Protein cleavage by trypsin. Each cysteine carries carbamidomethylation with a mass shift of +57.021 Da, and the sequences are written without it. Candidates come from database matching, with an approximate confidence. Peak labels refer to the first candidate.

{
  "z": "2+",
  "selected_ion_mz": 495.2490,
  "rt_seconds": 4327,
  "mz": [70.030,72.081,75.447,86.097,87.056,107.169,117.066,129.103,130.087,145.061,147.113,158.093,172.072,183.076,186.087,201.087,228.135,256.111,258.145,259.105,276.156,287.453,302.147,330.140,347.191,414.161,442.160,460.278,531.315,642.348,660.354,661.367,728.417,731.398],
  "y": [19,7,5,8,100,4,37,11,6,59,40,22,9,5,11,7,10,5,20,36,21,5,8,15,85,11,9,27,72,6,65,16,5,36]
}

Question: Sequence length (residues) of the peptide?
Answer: Its length is 10 residues.

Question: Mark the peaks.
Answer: 86.097 -> imm. L/I; 87.056 -> imm. N; 117.066 -> a2; 129.103 -> y1-H2O; 130.087 -> y1-NH3; 145.061 -> b2; 147.113 -> y1; 158.093 -> int NA-CO; 172.072 -> int GN; 183.076 -> int AE-H2O; 186.087 -> int NA; 201.087 -> int AE; 258.145 -> y2-H2O; 259.105 -> b3; 276.156 -> y2; 302.147 -> a4; 330.140 -> b4; 347.191 -> y3; 442.160 -> b5-NH3; 460.278 -> y4; 531.315 -> y5; 642.348 -> y6-H2O; 660.354 -> y6; 731.398 -> y7

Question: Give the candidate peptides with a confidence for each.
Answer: SGNAEAIAEK
Assignment confidence: almost certain

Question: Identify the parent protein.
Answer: Flavodoxin (fldA, O25776, Helicobacter pylori), residues 12 to 21.

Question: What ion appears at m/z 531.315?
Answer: The identity of the m/z 531.315 peak is y5: the last 5 residues (AIAEK), charge 1+.

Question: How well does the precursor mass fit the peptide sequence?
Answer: Calculated m/z 495.2485 implies an error of +0.9 ppm.

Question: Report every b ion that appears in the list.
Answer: b2, b3 and b4.